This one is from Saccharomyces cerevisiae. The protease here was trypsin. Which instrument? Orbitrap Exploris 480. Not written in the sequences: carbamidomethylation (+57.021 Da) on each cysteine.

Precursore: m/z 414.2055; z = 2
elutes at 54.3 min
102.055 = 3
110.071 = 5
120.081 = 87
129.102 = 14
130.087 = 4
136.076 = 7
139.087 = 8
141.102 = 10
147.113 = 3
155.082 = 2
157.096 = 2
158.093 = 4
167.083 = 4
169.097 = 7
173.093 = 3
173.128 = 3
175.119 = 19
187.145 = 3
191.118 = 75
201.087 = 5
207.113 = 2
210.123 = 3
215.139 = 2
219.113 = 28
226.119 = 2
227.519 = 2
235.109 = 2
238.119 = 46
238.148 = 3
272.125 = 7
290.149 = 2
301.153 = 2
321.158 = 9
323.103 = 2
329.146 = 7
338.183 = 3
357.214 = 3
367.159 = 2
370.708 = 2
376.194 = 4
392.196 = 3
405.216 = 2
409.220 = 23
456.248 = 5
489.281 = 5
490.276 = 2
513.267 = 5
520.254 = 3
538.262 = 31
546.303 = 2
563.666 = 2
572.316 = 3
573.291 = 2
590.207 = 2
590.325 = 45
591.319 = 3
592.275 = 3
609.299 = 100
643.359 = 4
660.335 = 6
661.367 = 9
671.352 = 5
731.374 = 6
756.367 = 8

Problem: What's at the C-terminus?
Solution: Arginine (R)

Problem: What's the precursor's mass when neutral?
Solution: A neutral mass of 826.396 Da follows from (m/z − 1.00728) × 2.

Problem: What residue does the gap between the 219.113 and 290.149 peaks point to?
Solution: The residue matching the gap of 71.036 is alanine (A), residue mass 71.037.

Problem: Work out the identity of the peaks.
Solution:
m/z 102.055: Imm-E
m/z 120.081: Imm-F
m/z 136.076: Imm-Y
m/z 158.093: y1-NH3
m/z 173.093: AE-CO internal
m/z 175.119: y1
m/z 191.118: a2
m/z 201.087: AE internal
m/z 207.113: AY-CO internal
m/z 219.113: b2
m/z 235.109: AY internal
m/z 272.125: AEA internal
m/z 290.149: b3
m/z 321.158: y2-NH3
m/z 338.183: y2
m/z 392.196: y3-NH3
m/z 409.220: y3
m/z 520.254: y4-H2O
m/z 538.262: y4
m/z 592.275: y5-NH3
m/z 609.299: y5
m/z 756.367: y6

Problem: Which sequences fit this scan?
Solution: AFAEAYR
Probability: 0.99

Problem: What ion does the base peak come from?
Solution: The signal at m/z 609.299 is annotated y5: the last 5 residues (AEAYR), charge 1+.

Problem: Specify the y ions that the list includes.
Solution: y1, y2, y3, y4, y5 and y6.

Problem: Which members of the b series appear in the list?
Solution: b2 and b3.